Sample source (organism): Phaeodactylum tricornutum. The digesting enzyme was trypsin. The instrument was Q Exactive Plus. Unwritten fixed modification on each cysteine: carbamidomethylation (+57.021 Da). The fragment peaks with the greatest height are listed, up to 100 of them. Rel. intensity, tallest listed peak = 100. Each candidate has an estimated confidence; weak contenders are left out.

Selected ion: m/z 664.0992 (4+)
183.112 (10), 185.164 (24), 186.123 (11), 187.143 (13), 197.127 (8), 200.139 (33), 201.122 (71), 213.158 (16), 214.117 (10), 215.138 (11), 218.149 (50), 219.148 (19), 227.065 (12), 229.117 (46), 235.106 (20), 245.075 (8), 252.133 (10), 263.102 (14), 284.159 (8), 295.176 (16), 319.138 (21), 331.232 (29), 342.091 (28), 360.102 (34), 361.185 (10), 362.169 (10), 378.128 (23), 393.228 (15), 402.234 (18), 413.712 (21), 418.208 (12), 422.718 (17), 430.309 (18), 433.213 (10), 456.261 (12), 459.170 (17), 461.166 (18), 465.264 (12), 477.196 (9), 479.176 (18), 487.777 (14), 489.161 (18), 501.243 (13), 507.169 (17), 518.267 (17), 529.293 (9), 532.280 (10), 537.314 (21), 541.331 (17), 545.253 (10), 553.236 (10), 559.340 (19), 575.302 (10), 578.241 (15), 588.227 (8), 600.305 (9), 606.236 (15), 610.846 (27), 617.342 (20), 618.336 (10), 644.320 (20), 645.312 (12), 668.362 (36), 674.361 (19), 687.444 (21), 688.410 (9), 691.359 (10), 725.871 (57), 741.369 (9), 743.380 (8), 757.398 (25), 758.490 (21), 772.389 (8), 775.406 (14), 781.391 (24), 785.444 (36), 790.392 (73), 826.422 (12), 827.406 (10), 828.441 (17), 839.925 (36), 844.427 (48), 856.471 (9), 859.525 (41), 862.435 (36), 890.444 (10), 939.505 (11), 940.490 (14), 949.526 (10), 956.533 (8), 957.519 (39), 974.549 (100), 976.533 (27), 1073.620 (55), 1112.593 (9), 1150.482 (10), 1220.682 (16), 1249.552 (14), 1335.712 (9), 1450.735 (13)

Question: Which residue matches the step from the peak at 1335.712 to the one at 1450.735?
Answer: The gap equals 115.023 and corresponds to aspartate (D), which has a residue mass of 115.027.

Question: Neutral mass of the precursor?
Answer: 2652.368 Da, which is the difference m/z − 1.00728 multiplied by 4.

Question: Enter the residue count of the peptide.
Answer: Number of residues: 25.

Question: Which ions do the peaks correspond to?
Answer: 218.149 [y2 +AK]; 331.232 [y3 +L]; 559.340 [y5 +EV]; 687.444 [y6 +K]; 859.525 [y8 +TA]; 974.549 [y9 +D]; 487.777 [y9²⁺]; 1073.620 [y10 +V]; 537.314 [y10²⁺]; 1220.682 [y11 +F]; 610.846 [y11²⁺]; 1335.712 [y12 +D]; 668.362 [y12²⁺]; 1450.735 [y13 +D]; 725.871 [y13²⁺]; 790.392 [y14²⁺ +E]; 839.925 [y15²⁺ +V]; 200.139 [b2 +AK]; 518.267 [b5 +GFN]; 617.342 [b6 +V]; 674.361 [b7 +G]; 775.406 [b8 +T]; 862.435 [b9 +S]; 201.122 [y2-NH3]; 541.331 [y5-H2O]; 956.533 [y9-H2O]; 781.391 [y14-H2O²⁺]; 183.112 [b2-NH3]; 501.243 [b5-NH3]; 600.305 [b6-NH3]; 757.398 [b8-H2O]; 844.427 [b9-H2O]; 422.718 [b9-H2O²⁺]; 957.519 [b10-H2O]; 529.293 [b11-NH3²⁺]; 185.164 [int(LV-CO)]; 186.123 [int(KG)]; 213.158 [int(LV)]; 214.117 [int(NV)]; 227.065 [int(ED-H2O)]; 229.117 [int(VE)]; 235.106 [int(DF-CO)]; 245.075 [int(ED)]; 263.102 [int(DF)]; 319.138 [int(GFN)]; 342.091 [int(EDD-H2O)]; 360.102 [int(EDD)]; 361.185 [int(FNV)]; 362.169 [int(DFV)]; 378.128 [int(DDF)]; 418.208 [int(GFNV)]; 459.170 [int(VEDD)]; 477.196 [int(DDFV)]; 507.169 [int(EDDF)]

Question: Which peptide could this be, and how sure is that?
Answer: AKGFNVGTSLVEDDFVDTAKEVLAK
Certainty: secure, 99%

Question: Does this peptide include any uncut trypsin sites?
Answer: 2 found, after K2 and K20.

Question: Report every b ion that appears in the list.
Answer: b2, b5, b6, b7, b8 and b9.